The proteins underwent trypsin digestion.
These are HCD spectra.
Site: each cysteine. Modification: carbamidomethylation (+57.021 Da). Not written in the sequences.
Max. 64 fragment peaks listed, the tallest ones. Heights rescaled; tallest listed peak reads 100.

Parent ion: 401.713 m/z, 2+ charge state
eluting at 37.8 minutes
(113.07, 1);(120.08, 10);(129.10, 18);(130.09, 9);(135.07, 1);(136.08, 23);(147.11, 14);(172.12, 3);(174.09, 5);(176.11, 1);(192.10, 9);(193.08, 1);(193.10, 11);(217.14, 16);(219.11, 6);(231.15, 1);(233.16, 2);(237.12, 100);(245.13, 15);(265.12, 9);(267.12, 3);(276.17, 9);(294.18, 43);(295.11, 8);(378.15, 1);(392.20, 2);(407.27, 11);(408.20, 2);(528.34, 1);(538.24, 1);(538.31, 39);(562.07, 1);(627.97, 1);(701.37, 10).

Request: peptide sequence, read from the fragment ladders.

A precursor at m/z 401.713 with charge 2+ means a neutral mass of 801.411 Da.

y series, C-terminal end first, starting from the mass of water plus a proton (19.018):
y1 147.11: +128.09 = K
y2 294.18: +147.07 = F
y3 407.27: +113.09 = L/I
y4 538.31: +131.04 = M
y5 701.37: +163.06 = Y
Between the last y ion and the whole peptide (MH+): 101.05 = T

We match the spectrum to TYMLFK, calculated mass 801.409 Da. Caveat: nothing in these steps tells L from I.

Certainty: almost certain
Fragment ions:
ion	m/z
F immonium	120.08
y1-H2O	129.10
y1-NH3	130.09
Y immonium	136.08
y1	147.11
int. ML-CO	217.14
a2	237.12
int. ML	245.13
b2	265.12
int. YM-CO	267.12
y2-H2O	276.17
y2	294.18
int. YM	295.11
b3-H2O	378.15
int. MLF	392.20
y3	407.27
int. YML	408.20
y4	538.31
y5	701.37